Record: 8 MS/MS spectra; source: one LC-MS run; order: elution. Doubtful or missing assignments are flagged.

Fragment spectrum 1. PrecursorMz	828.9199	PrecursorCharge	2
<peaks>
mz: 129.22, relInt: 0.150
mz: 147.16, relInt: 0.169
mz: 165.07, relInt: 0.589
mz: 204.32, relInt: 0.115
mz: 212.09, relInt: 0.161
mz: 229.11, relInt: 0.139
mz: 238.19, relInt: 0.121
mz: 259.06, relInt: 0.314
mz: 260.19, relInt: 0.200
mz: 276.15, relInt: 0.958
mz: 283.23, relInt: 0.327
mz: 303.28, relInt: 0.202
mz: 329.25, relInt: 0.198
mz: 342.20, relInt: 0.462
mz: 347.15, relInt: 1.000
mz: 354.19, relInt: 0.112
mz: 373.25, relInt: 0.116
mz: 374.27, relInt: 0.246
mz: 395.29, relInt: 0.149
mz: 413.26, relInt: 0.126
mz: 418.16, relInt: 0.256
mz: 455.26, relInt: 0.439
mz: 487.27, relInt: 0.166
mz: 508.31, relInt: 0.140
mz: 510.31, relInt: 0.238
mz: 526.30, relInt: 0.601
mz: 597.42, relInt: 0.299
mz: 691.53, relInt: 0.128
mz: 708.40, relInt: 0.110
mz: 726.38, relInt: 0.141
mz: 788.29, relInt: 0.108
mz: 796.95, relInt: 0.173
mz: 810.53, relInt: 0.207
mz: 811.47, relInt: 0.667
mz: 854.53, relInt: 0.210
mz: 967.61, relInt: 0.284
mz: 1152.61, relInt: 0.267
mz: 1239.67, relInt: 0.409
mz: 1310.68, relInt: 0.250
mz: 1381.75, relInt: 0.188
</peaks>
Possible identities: {"M[+15.9949]QAASGQLQQ[+0.9840]SHLLK": "probable, 85%", "M[+15.9949]QAASGQLQ[+0.9840]QSHLLK": "unlikely, 10%"}
Explained intensity: 53%
Matched peaks for the first candidate: 147.16 y1, 259.06 b2-NH3, 260.19 y2, 276.15 b2, 329.25 b3-H2O, 347.15 b3, 373.25 y3, 418.16 b4, 487.27 b5-H2O, 510.31 y4, 597.42 y5, 691.53 y13^2, 708.40 y6-H2O, 726.38 y6, 854.53 y7, 967.61 y8, 1152.61 y10, 1239.67 y11, 1310.68 y12, 1381.75 y13

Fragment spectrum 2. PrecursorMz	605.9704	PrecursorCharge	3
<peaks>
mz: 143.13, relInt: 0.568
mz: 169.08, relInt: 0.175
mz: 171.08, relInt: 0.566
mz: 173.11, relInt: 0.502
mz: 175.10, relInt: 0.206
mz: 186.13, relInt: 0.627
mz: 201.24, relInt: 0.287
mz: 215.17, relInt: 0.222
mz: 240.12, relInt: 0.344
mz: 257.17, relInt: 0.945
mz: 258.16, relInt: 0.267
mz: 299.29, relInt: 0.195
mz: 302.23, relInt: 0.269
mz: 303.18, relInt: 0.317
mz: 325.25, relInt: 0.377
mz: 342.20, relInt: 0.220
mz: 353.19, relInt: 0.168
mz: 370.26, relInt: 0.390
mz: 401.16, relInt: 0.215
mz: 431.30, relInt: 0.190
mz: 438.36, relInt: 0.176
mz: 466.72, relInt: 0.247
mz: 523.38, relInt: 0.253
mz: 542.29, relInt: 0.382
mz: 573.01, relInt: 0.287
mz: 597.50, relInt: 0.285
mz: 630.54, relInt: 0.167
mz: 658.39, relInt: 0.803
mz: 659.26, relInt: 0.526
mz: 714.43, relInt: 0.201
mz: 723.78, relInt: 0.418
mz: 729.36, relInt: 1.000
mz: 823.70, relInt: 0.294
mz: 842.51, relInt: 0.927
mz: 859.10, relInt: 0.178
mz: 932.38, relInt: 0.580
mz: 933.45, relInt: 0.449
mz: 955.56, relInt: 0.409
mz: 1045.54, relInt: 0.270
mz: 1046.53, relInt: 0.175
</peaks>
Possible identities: {"VASIEGDVLGSYQH[+57.0215]GAR": "unlikely, 35%", "VASLEGDVLGSYQH[+57.0215]GAR": "unlikely, 35%", "another sequence or form": "unlikely, 30%"}
Matched peaks for the first candidate: 143.13 a2, 171.08 b2, 175.10 y1, 240.12 b3-H2O, 303.18 y3, 353.19 b4-H2O, 438.36 y7^2, 466.72 y8^2, 523.38 y9^2, 573.01 y10^2 or y16^3, 630.54 y11^2, 714.43 y13-H2O^2, 723.78 y13^2, 823.70 y15^2, 859.10 y16^2, 932.38 y8, 1045.54 y9, 1046.53 y9+i

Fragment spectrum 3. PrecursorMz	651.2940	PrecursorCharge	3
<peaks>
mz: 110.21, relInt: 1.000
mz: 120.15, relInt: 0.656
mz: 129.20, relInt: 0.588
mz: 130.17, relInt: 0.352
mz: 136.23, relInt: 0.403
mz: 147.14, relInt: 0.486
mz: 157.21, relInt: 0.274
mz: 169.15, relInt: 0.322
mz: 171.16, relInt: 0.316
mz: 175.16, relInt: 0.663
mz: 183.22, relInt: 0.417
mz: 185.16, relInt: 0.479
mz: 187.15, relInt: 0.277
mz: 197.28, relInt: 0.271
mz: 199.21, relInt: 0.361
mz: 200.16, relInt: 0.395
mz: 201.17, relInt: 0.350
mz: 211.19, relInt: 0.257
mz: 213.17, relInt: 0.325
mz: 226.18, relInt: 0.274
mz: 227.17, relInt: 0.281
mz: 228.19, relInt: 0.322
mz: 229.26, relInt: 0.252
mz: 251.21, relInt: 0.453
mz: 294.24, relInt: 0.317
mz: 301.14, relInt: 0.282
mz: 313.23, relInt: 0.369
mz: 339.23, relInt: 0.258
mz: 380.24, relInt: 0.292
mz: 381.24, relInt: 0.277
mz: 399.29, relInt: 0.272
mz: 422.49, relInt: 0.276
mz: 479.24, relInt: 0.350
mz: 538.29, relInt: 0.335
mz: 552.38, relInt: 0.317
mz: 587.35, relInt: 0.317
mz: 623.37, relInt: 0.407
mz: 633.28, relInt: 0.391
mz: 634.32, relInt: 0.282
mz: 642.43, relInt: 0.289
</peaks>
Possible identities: unassigned

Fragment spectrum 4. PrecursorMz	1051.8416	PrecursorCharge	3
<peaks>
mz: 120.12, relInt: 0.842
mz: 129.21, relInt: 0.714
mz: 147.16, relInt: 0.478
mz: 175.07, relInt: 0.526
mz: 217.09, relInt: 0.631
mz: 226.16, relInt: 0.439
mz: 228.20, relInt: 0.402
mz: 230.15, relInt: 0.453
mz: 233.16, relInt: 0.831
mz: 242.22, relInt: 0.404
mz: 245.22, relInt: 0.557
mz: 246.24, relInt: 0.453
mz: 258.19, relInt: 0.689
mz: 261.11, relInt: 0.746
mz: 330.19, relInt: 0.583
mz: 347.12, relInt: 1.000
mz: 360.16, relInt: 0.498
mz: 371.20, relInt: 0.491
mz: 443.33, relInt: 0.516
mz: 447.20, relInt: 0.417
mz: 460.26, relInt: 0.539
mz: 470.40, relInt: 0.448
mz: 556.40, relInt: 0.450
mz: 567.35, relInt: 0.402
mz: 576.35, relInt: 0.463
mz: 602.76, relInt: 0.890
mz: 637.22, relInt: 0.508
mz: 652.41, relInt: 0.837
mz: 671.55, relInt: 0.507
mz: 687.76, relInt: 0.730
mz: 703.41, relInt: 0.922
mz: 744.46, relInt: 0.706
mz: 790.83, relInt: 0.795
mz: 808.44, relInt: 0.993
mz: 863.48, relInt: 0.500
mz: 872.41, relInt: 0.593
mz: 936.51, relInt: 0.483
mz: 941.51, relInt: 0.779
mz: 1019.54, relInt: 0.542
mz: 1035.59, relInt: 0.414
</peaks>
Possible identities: {"[+26.0157]-FADSEASFHDAVAAVGFPC[+57.0215]IVKPVM[+15.9949]SSSGK": "possible, 40%", "another sequence or form": "possible, 60%"}
Matched peaks: 120.12 imm. F, 147.16 y1, 217.09 a2, 245.22 b2, 360.16 b3, 447.20 b4, 567.35 b10^2, 576.35 b5, 602.76 b11^2, 652.41 b12^2, 687.76 b13^2, 808.44 y8, 936.51 y9, 1035.59 y10

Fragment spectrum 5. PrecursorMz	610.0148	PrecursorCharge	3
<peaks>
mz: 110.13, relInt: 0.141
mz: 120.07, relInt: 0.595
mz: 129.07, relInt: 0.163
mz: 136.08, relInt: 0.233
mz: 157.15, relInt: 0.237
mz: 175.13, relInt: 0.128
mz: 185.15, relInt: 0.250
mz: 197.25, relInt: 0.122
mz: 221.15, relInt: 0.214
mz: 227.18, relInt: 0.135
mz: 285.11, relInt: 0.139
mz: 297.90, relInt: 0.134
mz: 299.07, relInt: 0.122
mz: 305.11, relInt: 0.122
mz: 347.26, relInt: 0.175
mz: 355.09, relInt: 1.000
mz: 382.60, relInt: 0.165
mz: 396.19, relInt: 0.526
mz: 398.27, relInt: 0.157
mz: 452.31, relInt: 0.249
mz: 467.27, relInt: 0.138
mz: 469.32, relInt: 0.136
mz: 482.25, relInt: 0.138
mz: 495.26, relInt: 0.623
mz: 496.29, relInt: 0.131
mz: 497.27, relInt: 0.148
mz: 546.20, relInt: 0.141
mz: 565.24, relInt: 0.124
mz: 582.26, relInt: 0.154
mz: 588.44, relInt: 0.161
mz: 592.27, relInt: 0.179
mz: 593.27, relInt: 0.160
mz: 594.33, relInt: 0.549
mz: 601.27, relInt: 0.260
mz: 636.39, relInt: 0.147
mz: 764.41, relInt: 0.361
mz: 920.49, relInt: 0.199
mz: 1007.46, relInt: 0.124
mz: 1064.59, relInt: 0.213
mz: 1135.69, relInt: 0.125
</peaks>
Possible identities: {"[+26.0157]-LGAAGVVVAGSGVQAIFGTK": "probable, 85%", "another sequence or form": "unlikely, 15%"}
Explained intensity: 51%
Matched peaks: 120.07 imm. F, 129.07 y1-H2O, 197.25 b2, 305.11 y3, 347.26 b8^2, 396.19 b5, 452.31 y4, 467.27 a6, 495.26 b6, 496.29 b6+i, 565.24 y5, 594.33 b7, 636.39 y6, 764.41 y7 or b9, 920.49 y9, 1007.46 y10, 1064.59 y11 or b13, 1135.69 y12

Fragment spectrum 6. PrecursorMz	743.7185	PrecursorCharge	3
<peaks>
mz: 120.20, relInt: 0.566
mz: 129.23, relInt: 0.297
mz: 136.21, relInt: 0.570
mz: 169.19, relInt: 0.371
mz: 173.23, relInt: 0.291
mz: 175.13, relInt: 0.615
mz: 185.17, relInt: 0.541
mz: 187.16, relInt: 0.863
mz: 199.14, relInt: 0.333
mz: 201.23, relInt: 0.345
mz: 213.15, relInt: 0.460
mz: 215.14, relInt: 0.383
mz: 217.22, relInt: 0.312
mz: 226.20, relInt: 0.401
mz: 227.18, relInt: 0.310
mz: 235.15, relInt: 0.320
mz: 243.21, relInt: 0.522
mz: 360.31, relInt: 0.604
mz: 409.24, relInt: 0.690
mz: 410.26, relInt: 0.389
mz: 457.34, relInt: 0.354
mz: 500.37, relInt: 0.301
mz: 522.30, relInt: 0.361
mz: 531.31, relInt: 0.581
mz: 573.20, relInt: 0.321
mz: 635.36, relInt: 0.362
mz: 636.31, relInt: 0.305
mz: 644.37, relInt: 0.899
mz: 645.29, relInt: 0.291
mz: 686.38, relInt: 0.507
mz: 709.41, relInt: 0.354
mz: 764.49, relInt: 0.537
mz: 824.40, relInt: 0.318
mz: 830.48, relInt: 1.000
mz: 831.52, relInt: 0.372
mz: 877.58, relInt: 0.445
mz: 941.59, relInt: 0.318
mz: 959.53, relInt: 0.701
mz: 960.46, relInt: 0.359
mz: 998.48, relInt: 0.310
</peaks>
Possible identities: {"[+42.0106]-GLM[+15.9949]LNVTDPASIESVLENIR": "possible, 40%", "another sequence or form": "possible, 60%"}
Matched peaks: 175.13 y1, 185.17 a2, 213.15 b2, 360.31 b3, 531.31 y4, 644.37 y5, 645.29 y5+i, 686.38 b6, 830.48 y7, 831.52 y7+i, 959.53 y8, 960.46 y8+i

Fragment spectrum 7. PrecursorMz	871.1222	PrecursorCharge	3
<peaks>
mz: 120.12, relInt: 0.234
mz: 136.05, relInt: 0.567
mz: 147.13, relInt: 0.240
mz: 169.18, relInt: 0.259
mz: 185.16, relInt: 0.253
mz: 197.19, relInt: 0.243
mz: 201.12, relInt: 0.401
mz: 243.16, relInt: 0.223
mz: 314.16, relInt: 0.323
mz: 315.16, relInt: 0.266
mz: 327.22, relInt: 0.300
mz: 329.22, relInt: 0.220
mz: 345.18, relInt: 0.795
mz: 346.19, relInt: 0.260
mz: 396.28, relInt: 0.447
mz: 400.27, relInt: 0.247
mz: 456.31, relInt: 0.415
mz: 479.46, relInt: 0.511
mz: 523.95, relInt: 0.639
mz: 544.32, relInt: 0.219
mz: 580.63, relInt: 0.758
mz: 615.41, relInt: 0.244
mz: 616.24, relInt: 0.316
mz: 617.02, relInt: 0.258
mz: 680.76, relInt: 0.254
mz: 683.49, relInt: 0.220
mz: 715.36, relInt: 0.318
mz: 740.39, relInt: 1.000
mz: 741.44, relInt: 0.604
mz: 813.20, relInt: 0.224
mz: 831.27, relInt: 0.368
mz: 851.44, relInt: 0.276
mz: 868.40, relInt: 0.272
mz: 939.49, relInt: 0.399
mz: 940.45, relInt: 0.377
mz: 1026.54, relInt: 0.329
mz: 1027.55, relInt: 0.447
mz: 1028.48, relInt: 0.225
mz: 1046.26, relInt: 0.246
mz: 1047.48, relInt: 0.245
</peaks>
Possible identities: {"QWW[+31.9898]QAVSGALAELLSAQPVAQPTK": "unlikely, 20%", "QW[+31.9898]WQAVSGALAELLSAQPVAQPTK": "unlikely, 20%", "another sequence or form": "possible, 60%"}
Matched peaks for the first candidate: 147.13 y1, 327.22 y3-H2O, 345.18 y3, 544.32 y5, 680.76 b12^2, 740.39 y7, 741.44 y7+i, 831.27 b6, 851.44 y8-NH3, 868.40 y8, 939.49 y9, 1026.54 y10

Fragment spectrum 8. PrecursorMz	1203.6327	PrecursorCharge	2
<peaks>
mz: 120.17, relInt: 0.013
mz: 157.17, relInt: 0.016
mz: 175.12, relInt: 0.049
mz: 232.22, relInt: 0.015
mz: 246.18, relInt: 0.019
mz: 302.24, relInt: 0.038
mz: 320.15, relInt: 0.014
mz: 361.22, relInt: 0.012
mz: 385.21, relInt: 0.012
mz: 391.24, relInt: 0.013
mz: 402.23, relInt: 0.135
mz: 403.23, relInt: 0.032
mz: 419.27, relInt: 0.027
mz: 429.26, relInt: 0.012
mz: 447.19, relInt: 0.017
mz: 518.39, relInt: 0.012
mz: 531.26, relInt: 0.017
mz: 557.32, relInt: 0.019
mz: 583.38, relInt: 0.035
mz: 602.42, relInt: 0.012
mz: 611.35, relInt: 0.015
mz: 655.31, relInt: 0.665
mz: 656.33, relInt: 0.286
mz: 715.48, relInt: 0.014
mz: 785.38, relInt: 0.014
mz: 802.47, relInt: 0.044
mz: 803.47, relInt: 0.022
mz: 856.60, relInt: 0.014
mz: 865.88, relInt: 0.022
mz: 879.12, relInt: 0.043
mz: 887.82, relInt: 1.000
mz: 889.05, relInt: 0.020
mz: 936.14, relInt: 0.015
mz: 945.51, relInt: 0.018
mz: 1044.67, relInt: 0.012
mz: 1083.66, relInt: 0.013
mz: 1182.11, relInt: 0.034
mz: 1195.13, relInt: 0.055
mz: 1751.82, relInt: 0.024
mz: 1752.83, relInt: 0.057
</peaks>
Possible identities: {"RQ[+0.9840]TGLVTQDVALFSGDIAENIR as its M+2 isotope": "likely, 80%", "RQTGLVTQDVALFSGDIAENIR as its M+3 isotope": "unlikely, 5%", "another sequence or form": "unlikely, 15%"}
Matched peaks for the first candidate: 175.12 y1, 402.23 y3, 403.23 y3+i, 531.26 y4, 557.32 b5, 656.33 b6, 715.48 y6, 865.88 y16-H2O^2

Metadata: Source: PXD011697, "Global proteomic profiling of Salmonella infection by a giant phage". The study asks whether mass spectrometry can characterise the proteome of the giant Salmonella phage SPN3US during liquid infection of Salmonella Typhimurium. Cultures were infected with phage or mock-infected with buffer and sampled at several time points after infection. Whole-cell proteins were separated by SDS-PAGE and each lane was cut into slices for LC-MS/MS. Sample details: organism: Salmonella enterica serovar Typhimurium; material: cells; medium: M9CA medium with glucose. The proteins were cleaved with trypsin. Source instrument: Orbitrap Fusion Lumos. The fragment scans are low resolution (about ±0.5 m/z).